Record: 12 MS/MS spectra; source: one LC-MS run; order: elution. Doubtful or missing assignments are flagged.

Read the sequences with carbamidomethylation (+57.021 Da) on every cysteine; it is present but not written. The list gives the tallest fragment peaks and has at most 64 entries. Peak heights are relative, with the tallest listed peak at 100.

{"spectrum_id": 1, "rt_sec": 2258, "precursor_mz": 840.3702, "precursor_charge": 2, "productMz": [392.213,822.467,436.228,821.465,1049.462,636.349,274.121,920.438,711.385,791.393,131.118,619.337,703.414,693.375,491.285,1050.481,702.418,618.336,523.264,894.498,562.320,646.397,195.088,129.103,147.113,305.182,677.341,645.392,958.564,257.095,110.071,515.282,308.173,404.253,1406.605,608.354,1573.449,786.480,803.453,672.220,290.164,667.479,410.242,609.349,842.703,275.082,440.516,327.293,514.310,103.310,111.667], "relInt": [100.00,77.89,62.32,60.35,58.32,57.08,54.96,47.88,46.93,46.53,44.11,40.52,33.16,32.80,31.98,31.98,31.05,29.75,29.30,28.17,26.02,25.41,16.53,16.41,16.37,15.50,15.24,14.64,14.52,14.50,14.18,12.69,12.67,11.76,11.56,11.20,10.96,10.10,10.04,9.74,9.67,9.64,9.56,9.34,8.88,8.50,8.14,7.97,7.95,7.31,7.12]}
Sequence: LCNNQEENDAVSSAK via the M+1 peak - 90%
Modified residues: only the fixed ones
Molecular formula: C65H107N21O29S
Intensity explained: 32%
Assignments:
mz,ion
392.213,y4
1049.462,y10
274.121,b2
920.438,y9
791.393,y8
491.285,y5
562.320,y6
129.103,y1-18
147.113,y1
305.182,y3
677.341,y7

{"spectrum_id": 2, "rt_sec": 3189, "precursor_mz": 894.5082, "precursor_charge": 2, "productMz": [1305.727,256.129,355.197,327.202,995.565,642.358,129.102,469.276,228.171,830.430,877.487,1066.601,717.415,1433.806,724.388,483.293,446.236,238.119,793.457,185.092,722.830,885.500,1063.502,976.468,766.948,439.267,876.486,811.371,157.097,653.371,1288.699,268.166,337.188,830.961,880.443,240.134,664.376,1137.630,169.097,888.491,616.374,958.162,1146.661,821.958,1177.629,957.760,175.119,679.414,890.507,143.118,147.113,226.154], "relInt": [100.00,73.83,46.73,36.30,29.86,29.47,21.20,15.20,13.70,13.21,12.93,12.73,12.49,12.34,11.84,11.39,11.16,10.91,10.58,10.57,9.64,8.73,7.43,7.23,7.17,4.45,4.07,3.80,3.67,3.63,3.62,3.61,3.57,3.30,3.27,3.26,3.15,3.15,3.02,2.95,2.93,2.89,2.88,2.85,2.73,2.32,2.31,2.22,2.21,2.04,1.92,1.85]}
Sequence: SPAVKPAAAPKQPVGGGQK - 99%
Modified residues: none
Molecular formula: C79H134N24O23
Precursor mass error: -2.0 ppm
Intensity explained: 78%
Assignments:
mz,ion
1305.727,y14
256.129,b3
355.197,b4
327.202,a4
995.565,y10
642.358,y7
129.102,y1-18
228.171,VK internal
1066.601,y11
717.415,y15(2+)
483.293,b5
446.236,y5
238.119,b3-18
793.457,b9
185.092,b2
885.500,precursor-18(2+)
766.948,y16(2+)
157.097,a2
653.371,y14(2+)
1288.699,y14-17
268.166,PAV internal
337.188,b4-18
240.134,PAA internal
1137.630,y12
169.097,PA internal
1146.661,b12
890.507,b10
147.113,y1
226.154,KP internal

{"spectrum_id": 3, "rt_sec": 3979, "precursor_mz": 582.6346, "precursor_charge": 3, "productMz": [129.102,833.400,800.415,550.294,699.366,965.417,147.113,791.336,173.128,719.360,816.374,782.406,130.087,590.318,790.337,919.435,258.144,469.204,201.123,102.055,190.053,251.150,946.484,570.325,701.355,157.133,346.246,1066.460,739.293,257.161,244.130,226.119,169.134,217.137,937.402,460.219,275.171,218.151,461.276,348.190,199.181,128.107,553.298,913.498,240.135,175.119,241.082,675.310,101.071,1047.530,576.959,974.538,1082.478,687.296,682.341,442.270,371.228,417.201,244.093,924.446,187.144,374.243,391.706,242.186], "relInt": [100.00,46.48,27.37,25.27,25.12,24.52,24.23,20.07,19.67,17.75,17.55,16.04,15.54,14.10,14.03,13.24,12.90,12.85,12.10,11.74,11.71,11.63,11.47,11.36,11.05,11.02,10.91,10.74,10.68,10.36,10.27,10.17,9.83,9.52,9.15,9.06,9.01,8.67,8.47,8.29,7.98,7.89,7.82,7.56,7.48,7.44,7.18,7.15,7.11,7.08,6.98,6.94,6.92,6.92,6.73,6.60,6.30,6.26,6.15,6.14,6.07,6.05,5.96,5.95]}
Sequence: KLEAQETLNEEDKAK - 99%
Modified residues: none
Molecular formula: C73H124N20O29
Precursor mass error: -1.3 ppm
Intensity explained: 57%
Assignments:
mz,ion
129.102,y1-18
833.400,y7
800.415,b7
699.366,b6
147.113,y1
719.360,y6
816.374,y7-17
782.406,b7-18
130.087,y1-17
590.318,y5
201.123,y2-17
102.055,imm E
946.484,y8
570.325,b5
701.355,y6-18
346.246,y3
244.130,DK internal
218.151,y2
461.276,y4
553.298,b5-17
913.498,b8
101.071,imm Q
1047.530,y9
576.959,precursor-17(3+)
682.341,b6-17
442.270,b4
371.228,b3
417.201,y7(2+)
244.093,NE internal
391.706,b7-18(2+)
242.186,b2

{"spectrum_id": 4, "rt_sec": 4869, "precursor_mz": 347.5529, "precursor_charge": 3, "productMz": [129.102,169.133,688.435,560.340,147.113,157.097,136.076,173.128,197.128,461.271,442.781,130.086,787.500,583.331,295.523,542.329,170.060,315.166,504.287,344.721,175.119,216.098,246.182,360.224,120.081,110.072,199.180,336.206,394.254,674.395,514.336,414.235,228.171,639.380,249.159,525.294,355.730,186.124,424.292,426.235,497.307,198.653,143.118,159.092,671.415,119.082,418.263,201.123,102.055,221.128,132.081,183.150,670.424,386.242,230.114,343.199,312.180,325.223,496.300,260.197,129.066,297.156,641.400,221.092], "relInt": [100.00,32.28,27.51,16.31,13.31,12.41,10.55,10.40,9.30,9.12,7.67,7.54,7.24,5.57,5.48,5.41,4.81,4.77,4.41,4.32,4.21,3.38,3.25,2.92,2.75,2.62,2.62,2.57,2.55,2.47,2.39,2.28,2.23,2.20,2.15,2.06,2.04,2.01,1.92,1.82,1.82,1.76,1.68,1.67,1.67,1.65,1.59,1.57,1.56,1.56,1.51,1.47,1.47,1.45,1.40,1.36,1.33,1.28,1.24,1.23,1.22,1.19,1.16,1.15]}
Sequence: GVPVKVTNVK - 99%
Modified residues: none
Molecular formula: C47H85N13O13
Precursor mass error: -2.0 ppm
Intensity explained: 79%
Assignments:
mz,ion
129.102,a2
169.133,VP-28 internal
688.435,y6
560.340,y5
147.113,y1
157.097,b2
173.128,VT-28 internal
197.128,VP internal
461.271,y4
442.781,y8(2+)
130.086,y1-17
787.500,y7
295.523,y8(3+)
542.329,y5-18
315.166,VTN internal
344.721,y6(2+)
216.098,TN internal
246.182,y2
360.224,y3
336.206,y6-17(2+)
394.254,y7(2+)
414.235,VTNV internal
228.171,y2-18
639.380,PVKVTN internal
424.292,VPVK internal
201.123,VT internal
670.424,y6-18
343.199,y3-17
325.223,PVK internal
297.156,VTN-18 internal

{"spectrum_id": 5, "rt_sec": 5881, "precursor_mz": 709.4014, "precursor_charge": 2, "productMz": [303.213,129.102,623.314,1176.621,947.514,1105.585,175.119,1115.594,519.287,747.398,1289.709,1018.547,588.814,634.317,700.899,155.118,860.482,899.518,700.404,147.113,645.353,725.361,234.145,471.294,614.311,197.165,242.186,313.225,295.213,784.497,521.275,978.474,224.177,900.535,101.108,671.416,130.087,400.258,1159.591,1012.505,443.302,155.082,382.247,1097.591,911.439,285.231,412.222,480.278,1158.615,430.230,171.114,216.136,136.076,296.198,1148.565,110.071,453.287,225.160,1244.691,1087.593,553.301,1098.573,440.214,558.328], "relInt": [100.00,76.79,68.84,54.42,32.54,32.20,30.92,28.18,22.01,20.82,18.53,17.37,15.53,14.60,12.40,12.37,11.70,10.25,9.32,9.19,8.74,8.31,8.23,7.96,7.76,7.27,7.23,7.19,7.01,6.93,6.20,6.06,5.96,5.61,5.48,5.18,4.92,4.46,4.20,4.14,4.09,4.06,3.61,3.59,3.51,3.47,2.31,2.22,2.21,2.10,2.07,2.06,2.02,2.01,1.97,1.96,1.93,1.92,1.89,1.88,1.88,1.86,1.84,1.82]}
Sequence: KLASASLLDTDKR - 99%
Modified residues: none
Molecular formula: C60H108N18O21
Precursor mass error: -3.8 ppm
Intensity explained: 67%
Assignments:
mz,ion
303.213,y2
1176.621,y11
947.514,y8
1105.585,y10
175.119,y1
1115.594,b11
519.287,y4
747.398,y6
1289.709,y12
1018.547,y9
588.814,y11(2+)
634.317,y5
700.899,precursor-18(2+) 13C
860.482,y7
899.518,b9
700.404,precursor-18(2+)
645.353,y12(2+)
471.294,b5
242.186,b2
313.225,b3
295.213,b3-18
784.497,b8
224.177,b2-18
101.108,a1
400.258,b4
1159.591,y11-17
382.247,b4-18
1097.591,b11-18
285.231,a3
1158.615,y11-18
296.198,b3-17
453.287,b5-18
225.160,b2-17
1087.593,a11
553.301,y10(2+)
1098.573,b11-17
558.328,b6

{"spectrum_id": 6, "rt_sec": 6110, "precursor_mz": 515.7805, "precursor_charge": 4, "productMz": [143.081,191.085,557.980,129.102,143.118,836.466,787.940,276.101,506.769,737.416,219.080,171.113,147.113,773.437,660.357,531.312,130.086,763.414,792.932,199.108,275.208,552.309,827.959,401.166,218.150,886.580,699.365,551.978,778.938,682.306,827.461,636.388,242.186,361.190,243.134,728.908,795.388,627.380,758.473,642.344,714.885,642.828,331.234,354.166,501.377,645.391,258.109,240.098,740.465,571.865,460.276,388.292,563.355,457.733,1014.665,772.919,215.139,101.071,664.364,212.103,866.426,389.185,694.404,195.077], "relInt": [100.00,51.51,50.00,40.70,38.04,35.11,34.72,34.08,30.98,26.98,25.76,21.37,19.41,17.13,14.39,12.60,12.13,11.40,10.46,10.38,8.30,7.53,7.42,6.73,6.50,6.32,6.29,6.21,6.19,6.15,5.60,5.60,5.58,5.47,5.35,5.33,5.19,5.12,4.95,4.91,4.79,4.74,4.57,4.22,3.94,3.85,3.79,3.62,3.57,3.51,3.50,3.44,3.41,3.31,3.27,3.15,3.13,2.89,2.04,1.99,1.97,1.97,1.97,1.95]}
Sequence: SMGLPTSDEQKKQEILKK - 99%
Modified residues: none
Molecular formula: C88H154N24O30S
Precursor mass error: -2.6 ppm
Intensity explained: 65%
Assignments:
mz,ion
191.085,a2
557.980,y14(3+)
129.102,y1-18
143.118,GL-28 internal
836.466,y14(2+)
787.940,y13(2+)
276.101,b3
737.416,y12(2+)
219.080,b2
171.113,GL internal
147.113,y1
130.086,y1-17
199.108,PT internal
275.208,y2
827.959,y14-17(2+)
401.166,PTSD internal
886.580,y7
778.938,y13-18(2+)
827.461,y14-18(2+)
636.388,y10(2+)
242.186,LK internal
361.190,a4
243.134,EI internal
728.908,y12-17(2+)
627.380,y10-18(2+)
758.473,y6
501.377,y4
258.109,EQ internal
240.098,EQ-18 internal
740.465,y6-18
571.865,y9(2+)
388.292,y3
563.355,y9-17(2+)
1014.665,y8
215.139,EI-28 internal
101.071,imm Q
389.185,b4

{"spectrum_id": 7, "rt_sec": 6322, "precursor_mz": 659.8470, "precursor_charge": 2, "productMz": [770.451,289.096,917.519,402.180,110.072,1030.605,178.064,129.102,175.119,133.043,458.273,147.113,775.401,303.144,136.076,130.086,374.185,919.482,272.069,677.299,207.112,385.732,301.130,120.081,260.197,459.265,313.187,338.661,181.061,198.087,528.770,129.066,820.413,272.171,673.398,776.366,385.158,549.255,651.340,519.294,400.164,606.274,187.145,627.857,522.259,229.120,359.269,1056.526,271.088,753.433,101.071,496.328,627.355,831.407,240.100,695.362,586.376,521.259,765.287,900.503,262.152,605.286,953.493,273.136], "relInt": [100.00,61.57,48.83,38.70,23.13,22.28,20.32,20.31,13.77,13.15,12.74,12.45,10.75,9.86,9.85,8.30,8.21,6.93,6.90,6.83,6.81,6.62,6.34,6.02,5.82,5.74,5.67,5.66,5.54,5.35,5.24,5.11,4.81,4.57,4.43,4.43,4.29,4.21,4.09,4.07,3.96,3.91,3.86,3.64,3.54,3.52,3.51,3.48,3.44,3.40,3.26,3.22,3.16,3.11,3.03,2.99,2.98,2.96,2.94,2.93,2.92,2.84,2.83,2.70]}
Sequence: CQIFPSKPVSR - 99%
Modified residues: only the fixed ones
Molecular formula: C58H95N17O16S
Precursor mass error: -5.2 ppm
Intensity explained: 60%
Assignments:
mz,ion
770.451,y7
289.096,b2
917.519,y8
402.180,b3
1030.605,y9
175.119,y1
133.043,a1
458.273,y4
374.185,a3
272.069,b2-17
385.732,y7(2+)
120.081,imm F
459.265,y8(2+)
313.187,PSK internal
673.398,y6
385.158,b3-17
549.255,b4
651.340,precursor-17(2+)
271.088,b2-18
753.433,y7-17
101.071,imm Q
900.503,y8-17
262.152,y2

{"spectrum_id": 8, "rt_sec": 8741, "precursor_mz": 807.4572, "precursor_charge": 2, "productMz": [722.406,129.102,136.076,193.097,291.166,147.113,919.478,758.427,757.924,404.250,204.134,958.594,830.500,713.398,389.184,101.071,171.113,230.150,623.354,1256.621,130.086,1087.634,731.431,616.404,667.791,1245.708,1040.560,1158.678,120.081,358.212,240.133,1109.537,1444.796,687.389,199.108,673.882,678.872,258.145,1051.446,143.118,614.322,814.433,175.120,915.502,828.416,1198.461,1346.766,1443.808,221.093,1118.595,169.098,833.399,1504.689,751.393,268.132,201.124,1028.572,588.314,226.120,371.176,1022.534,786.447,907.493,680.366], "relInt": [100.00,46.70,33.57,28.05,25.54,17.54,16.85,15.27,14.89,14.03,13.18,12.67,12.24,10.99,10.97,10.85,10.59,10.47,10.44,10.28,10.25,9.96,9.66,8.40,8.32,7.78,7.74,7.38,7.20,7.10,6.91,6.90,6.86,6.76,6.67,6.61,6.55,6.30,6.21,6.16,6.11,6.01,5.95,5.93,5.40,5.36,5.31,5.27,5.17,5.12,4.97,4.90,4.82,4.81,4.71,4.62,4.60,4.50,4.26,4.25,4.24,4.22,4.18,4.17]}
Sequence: VAPTSAEKVDLVLSGK - 99%
Modified residues: none
Molecular formula: C71H124N18O24
Precursor mass error: -2.3 ppm
Intensity explained: 61%
Assignments:
mz,ion
722.406,y14(2+)
129.102,y1-18
291.166,y3
147.113,y1
758.427,y15(2+) 13C
757.924,y15(2+)
404.250,y4
204.134,y2
958.594,y9
830.500,y8
713.398,y14-18(2+)
171.113,b2
230.150,EK-28 internal
623.354,y12(2+)
130.086,y1-17
1087.634,y10
731.431,y7
616.404,y6
1245.708,y12
1158.678,y11
240.133,EK-18 internal
199.108,PT internal
673.882,y13(2+)
258.145,EK internal
143.118,a2
1346.766,y13
1443.808,y14
169.098,AP internal
201.124,LS internal

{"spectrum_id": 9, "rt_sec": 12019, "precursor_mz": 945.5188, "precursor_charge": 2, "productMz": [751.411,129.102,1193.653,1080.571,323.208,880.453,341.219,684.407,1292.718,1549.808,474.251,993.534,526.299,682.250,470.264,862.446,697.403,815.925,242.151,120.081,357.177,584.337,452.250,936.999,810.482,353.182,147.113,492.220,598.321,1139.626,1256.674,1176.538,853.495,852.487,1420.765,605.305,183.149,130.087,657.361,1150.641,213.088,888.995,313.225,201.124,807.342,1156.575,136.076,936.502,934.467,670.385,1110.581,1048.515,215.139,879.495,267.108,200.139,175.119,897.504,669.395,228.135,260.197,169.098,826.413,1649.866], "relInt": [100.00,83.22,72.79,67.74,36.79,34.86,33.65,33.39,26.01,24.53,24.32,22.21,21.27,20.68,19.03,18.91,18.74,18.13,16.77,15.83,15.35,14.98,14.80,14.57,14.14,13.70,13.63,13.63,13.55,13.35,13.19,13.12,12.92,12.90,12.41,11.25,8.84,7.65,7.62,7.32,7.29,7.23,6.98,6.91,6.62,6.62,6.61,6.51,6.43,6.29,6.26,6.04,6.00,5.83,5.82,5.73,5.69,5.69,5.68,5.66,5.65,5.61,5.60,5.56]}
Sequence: [Acetyl]-AKVEQVLSLEPQHELK - 99%
Modified residues: acetylation on the N-terminus
Molecular formula: C84H140N22O27
Precursor mass error: -1.5 ppm
Intensity explained: 72%
Assignments:
mz,ion
751.411,y6
129.102,y1-18
1193.653,y10
1080.571,y9
323.208,b3-18
880.453,y7
341.219,b3
1292.718,y11
1549.808,y13
993.534,y8
526.299,y4
470.264,b4
862.446,y7-18
815.925,b14(2+)
242.151,b2
357.177,VEQ internal
452.250,b4-18
936.999,precursor-17(2+)
810.482,b7
147.113,y1
492.220,EPQH internal
598.321,b5
1139.626,b10
1420.765,y12
605.305,PQHEL internal
130.087,y1-17
888.995,y15(2+)
313.225,a3
201.124,LS internal
879.495,b8-18
267.108,HE internal
200.139,QV-28 internal
897.504,b8
228.135,QV internal
260.197,y2

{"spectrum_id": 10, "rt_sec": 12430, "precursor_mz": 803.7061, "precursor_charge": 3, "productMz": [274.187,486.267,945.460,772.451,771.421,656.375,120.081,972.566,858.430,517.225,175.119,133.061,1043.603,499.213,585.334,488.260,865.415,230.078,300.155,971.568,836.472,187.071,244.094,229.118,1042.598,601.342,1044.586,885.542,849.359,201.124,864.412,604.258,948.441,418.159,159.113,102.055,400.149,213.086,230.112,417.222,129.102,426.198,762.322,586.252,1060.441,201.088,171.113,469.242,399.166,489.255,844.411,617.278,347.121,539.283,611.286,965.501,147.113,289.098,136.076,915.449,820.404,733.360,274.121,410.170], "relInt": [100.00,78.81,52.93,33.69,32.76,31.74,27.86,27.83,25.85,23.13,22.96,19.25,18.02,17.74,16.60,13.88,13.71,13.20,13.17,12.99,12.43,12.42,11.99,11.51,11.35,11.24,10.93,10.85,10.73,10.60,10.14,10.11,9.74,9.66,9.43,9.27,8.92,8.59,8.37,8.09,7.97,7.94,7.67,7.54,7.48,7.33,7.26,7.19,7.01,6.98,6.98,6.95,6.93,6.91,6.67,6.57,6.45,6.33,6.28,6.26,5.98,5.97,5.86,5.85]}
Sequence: GSSDAVSPDTFTAEVSSDAVPDVR - 90%
Modified residues: none
Molecular formula: C100H157N27O42
Precursor mass error: -0.6 ppm
Intensity explained: 55%
Assignments:
mz,ion
274.187,y2
486.267,y4
945.460,y9
656.375,y6
120.081,imm F
858.430,y8
517.225,b6
175.119,y1
499.213,b6-18
585.334,y5
300.155,AEV internal
187.071,DA internal
229.118,EV internal
201.124,EV-28 internal
604.258,b7
418.159,b5
102.055,imm E
400.149,b5-18
213.086,PD internal
586.252,b7-18
201.088,AE internal
171.113,AV internal
469.242,y4-17
347.121,b4

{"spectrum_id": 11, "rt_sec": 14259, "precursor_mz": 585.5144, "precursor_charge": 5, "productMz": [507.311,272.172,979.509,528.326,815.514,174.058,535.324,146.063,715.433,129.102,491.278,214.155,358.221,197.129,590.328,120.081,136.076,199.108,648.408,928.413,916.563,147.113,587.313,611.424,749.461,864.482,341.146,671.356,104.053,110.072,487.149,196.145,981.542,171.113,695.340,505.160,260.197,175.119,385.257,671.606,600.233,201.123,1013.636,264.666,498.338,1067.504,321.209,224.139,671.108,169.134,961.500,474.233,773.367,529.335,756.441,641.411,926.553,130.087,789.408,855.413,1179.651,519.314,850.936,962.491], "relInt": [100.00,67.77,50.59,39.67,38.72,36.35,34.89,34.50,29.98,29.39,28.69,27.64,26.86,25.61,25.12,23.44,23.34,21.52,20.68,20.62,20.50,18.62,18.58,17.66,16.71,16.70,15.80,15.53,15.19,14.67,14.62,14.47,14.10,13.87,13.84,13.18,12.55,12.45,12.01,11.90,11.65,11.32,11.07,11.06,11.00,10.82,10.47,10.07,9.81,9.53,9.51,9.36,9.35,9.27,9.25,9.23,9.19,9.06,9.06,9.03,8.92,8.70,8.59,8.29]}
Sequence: QLPSAGPDKNLVTGDHIPTPQDLPQRK via the M+1 peak - 60%; or something unlisted - 40%
Assignments:
mz,ion
528.326,y4
129.102,y1-18
491.278,y8(2+)
214.155,a2
590.328,y10(2+)
147.113,y1
110.072,imm H
981.542,y8
264.666,y4(2+)
321.209,y5(2+)
224.139,b2-18
756.441,y6
641.411,y5
130.087,y1-17
1179.651,y10
962.491,b19-18(2+)

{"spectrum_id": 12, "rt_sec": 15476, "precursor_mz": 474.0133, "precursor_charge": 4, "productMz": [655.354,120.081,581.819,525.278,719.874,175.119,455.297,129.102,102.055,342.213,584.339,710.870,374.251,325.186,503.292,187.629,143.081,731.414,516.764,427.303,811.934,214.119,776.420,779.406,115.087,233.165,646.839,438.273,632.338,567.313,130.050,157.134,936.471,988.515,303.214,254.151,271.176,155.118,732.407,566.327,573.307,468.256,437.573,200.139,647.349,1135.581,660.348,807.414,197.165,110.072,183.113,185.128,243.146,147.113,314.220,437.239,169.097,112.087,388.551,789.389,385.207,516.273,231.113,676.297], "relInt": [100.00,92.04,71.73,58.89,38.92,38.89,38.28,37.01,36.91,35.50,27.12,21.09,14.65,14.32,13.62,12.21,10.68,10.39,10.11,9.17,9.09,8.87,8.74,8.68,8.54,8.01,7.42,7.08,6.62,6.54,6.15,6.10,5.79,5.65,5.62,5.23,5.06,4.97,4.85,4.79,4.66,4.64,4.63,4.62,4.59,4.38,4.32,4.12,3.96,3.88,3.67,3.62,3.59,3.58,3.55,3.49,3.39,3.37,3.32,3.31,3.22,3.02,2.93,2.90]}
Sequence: KAAALEFLNRFEEAKR - 99%
Modified residues: none
Molecular formula: C85H137N25O24
Precursor mass error: -1.4 ppm
Intensity explained: 87%
Assignments:
mz,ion
655.354,y10(2+)
120.081,imm F
581.819,y9(2+)
525.278,y8(2+)
719.874,y11(2+)
175.119,y1
455.297,b5
102.055,imm E
342.213,b4
584.339,b6
710.870,y11-18(2+)
374.251,y3
325.186,b4-17
503.292,y4
187.629,y3(2+)
143.081,AA internal
731.414,b7
516.764,y8-17(2+)
427.303,a5
811.934,y13(2+)
214.119,AAA internal
776.420,y12(2+)
779.406,y6
115.087,AA-28 internal
646.839,y10-17(2+)
438.273,b5-17
632.338,y5
567.313,b6-17
157.134,AL-28 internal
303.214,y2
254.151,b3-17
271.176,b3
566.327,b6-18
573.307,y9-17(2+)
468.256,y7(2+)
437.573,y10(3+) 13C
200.139,b2
183.113,b2-17
185.128,AL internal
243.146,y4-18(2+)
314.220,a4
437.239,y10(3+)
112.087,imm R-17
385.207,AALE internal
516.273,y8-18(2+)

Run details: organism=Homo sapiens. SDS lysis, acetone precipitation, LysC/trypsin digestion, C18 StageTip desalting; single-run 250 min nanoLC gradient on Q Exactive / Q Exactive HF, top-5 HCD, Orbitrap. Conditions of this sample: material: cell line; strain: PEO1. For digestion, trypsin was used. The technique used to fragment the peptides was HCD.